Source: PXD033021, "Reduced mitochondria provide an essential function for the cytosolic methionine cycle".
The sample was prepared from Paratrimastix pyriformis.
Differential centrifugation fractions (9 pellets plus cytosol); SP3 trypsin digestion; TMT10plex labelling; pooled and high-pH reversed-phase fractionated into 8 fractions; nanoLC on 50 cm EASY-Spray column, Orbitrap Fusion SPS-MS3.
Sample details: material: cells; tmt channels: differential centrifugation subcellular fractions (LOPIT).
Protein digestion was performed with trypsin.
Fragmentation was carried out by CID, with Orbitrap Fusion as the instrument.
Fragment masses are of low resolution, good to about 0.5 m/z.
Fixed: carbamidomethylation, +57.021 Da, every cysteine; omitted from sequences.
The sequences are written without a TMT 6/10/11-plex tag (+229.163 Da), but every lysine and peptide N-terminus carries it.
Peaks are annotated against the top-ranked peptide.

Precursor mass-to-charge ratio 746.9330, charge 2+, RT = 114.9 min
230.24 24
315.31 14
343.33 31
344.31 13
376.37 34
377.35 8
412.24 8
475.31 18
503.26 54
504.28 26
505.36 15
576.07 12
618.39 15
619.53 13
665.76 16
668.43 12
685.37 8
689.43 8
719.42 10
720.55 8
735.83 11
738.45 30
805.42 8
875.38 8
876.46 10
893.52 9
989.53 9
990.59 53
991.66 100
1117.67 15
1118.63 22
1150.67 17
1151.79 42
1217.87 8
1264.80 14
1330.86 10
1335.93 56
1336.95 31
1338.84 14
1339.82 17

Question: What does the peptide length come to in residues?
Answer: 9 residues long.

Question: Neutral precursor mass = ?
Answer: 1491.851 Da. Working: subtract the proton mass 1.00728 from the m/z, then multiply by 2.

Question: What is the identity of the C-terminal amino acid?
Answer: K, that is, lysine.

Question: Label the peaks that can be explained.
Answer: {"y1 +K": 376.37, "y2 +E": 505.36, "y3 +L": 618.39, "y4 +A": 689.43, "y6 +FG": 893.52, "y7 +P": 990.59, "y8 +C": 1150.67, "y8 2+": 576.07, "b1 +L": 343.33, "b2 +C": 503.26, "b6": 875.38, "b8 +LE": 1117.67, "y6-NH3": 876.46, "a1": 315.31, "a2": 475.31, "a4": 719.42, "y1 isotope": 377.35}

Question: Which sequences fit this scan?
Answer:
1) LCPFGALEK 99%

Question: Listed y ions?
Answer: y1, y2, y3, y4, y6, y7 and y8.

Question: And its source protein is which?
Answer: 4Fe-4S dicluster domain-containing protein (PAPYR_4505, A0ABQ8UKW8), residues 236 to 244.

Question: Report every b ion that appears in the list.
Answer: b1, b2, b6 and b8.

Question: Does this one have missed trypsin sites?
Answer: None present.